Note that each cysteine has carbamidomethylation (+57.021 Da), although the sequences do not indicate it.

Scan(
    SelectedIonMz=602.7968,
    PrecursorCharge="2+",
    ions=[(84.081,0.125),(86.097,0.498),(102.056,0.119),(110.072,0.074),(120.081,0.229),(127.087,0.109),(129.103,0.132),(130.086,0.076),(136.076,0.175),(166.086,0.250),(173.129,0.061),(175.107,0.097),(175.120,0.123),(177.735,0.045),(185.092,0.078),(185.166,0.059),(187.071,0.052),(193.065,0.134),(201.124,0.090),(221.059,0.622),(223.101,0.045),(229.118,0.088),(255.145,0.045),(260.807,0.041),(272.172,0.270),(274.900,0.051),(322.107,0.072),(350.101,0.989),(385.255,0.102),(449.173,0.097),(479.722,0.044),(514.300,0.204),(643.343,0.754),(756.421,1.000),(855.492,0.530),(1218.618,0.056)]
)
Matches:
* M[+31.9898]GEVLEEIPR	0.85
Formula: C50H85N13O19S
Theoretical neutral mass: 1203.5805 Da
Matched intensity: 77%
Measured neutral mass: 1203.579 Da
Residues whose order the peaks leave open: M1-G2
Marked peaks:
mz,ion
175.12,y1
272.17,y2
385.26,y3
514.30,y4
643.34,y5
756.42,y6
855.49,y7
221.06,b2
350.10,b3
449.17,b4
255.15,y2-NH3
193.07,a2
322.11,a3
187.07,internal GE
201.12,internal EV-CO
229.12,internal EV
86.10,imm(L/I)
102.06,imm(E)

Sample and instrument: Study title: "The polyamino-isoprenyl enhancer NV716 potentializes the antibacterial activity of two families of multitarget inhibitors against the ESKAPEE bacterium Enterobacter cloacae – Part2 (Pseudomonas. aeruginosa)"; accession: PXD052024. The analysed material came from Pseudomonas aeruginosa BWHPSA046. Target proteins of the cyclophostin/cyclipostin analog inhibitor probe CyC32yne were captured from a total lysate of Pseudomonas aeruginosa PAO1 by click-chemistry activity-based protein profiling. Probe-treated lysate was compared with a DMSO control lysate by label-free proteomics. Sample conditions: strain: PAO1; material: total cell lysate; extract: streptavidin enrichment of desthiobiotin-clicked proteins. The peptides come from proteins digested with trypsin. The mass spectrometer was Q Exactive Plus. Fragment m/z values are singly charged equivalents where a charge could be assigned, and as recorded otherwise.